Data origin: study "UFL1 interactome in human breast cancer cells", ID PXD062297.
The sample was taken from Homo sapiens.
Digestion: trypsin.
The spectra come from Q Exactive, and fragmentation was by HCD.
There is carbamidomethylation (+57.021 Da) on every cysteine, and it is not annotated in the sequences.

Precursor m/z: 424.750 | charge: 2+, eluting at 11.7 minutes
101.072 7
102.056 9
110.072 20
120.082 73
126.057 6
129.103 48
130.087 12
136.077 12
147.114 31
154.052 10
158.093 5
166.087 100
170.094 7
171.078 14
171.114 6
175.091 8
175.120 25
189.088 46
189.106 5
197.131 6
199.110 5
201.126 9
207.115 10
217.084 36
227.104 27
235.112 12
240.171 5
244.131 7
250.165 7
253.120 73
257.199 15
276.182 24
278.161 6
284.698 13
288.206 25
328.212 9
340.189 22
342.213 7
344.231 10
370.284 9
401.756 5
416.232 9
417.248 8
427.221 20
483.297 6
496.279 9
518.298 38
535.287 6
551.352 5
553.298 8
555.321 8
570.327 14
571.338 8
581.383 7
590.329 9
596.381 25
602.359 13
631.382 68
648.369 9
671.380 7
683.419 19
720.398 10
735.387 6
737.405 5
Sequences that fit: {"KKPEISF": "95%"}
Elemental formula: C40H65N9O11; Monoisotopic mass: 847.4804 Da; Share of listed intensity explained: 36%; Bond coverage: 5 of 6; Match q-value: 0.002; Organism: Homo sapiens; Precursor neutral mass: 847.485 Da; Peptide ends: one end was not made by the enzyme
Peaks accounted for: y_1 (166.09) | y_2 (253.12) | y_6 (720.40) | b_2 (257.20) | b_4 (483.30) | b_5 (596.38) | b_6 (683.42) | b_6++ (342.21) | y_2-H2O (235.11) | b_2-NH3 (240.17) | int. PEI (340.19) | int. PEIS (427.22) | Imm-E (102.06) | Imm-F (120.08)